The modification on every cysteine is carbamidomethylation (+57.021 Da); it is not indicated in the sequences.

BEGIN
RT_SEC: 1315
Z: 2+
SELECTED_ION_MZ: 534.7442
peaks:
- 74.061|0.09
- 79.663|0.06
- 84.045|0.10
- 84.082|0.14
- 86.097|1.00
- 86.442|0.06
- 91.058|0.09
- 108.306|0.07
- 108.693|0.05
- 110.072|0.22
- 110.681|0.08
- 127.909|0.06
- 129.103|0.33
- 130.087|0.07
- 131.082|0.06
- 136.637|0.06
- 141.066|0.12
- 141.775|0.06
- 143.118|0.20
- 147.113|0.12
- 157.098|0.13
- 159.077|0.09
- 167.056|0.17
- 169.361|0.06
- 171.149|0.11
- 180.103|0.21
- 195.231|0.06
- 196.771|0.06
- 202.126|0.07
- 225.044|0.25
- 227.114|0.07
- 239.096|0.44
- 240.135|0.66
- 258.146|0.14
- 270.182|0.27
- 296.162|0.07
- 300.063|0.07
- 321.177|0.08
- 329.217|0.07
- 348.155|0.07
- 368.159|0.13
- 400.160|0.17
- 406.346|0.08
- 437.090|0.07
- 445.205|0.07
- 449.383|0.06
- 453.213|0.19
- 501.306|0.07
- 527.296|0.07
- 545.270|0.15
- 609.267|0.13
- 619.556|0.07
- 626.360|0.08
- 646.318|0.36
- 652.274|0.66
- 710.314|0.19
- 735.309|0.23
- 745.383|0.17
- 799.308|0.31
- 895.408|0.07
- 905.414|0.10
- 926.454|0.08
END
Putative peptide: VGLM(+15.99)GCNSSK, probability 99%
Mods: oxidation on M4 | Chemical formula: C41H73N13O16S2 | Precursor mass error: -0.1 ppm | Cleavages seen: 5 of 9
Peak assignments: 84.082 (imm. K-NH3), 86.097 (imm. L/I), 129.103 (a2), 130.087 (y1-NH3), 147.113 (y1), 157.098 (b2), 270.182 (b3), 321.177 (y3), 368.159 (y7-CH4SO 2+), 400.160 (y7 2+), 652.274 (y6), 735.309 (y7-CH4SO), 799.308 (y7), 905.414 (y9-CH4SO)

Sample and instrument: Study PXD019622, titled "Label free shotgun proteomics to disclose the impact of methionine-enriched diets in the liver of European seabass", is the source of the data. Sample source (organism): Dicentrarchus labrax. Sample conditions: material: liver; time: 85 days of feeding. enzyme=trypsin. Acquisition was done on Q Exactive.